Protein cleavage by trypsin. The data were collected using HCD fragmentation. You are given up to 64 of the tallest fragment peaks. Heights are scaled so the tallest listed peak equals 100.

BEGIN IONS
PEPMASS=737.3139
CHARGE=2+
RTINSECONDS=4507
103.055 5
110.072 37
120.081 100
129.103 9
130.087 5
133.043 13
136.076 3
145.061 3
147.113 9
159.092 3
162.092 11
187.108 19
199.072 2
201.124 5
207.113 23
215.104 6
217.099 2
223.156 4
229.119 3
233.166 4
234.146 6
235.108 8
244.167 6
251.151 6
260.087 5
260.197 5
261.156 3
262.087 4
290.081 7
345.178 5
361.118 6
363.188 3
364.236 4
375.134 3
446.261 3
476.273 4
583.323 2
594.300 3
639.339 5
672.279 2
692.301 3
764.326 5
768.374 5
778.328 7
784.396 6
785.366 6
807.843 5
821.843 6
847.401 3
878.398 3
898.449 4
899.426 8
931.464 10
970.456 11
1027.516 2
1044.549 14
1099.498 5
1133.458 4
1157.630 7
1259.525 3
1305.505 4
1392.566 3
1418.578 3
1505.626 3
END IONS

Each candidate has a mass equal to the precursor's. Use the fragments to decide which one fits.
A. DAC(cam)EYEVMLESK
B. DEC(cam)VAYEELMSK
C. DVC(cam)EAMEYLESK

C fits best.

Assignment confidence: 0.99
Marked peaks:
- y1-H2O, 129.103
- y1-NH3, 130.087
- immonium C(cam), 133.043
- immonium Y, 136.076
- y1, 147.113
- a2, 187.108
- b2, 215.104
- y2, 234.146
- y3-H2O, 345.178
- C(cam)EA internal, 361.118
- y3, 363.188
- b3, 375.134
- y4, 476.273
- y5, 639.339
- y6, 768.374
- y7, 899.426
- y8, 970.456
- y9, 1099.498
- y10, 1259.525
Further peaks fit a co-eluting peptide: FSGDLDDQTC(cam)REDLHILFSNHGEIK (4+), giving b2 235.108, y2 260.197, y4 446.261, y5 583.323, y7 784.396, y8 931.464, y9 1044.549, y10 1157.630